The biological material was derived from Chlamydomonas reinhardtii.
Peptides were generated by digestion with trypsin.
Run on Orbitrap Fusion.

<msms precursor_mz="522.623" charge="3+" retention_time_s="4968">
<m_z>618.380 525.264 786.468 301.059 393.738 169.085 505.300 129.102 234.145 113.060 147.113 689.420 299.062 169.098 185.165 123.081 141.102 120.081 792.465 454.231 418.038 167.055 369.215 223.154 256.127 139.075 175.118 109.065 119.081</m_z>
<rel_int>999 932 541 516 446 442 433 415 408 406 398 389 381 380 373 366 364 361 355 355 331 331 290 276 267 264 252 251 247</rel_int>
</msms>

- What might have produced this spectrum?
  - APVADAPASPALSALSK (prob. 99%)

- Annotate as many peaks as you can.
  618.380 -> y6, 525.264 -> b6, 786.468 -> y8, 393.738 -> y8^2+, 505.300 -> y5, 129.102 -> y1-18, 234.145 -> y2, 147.113 -> y1, 689.420 -> y7, 169.098 -> b2, 141.102 -> a2, 454.231 -> b5, 369.215 -> internal SPAL, 256.127 -> internal PAS, 109.065 -> y2-17^2+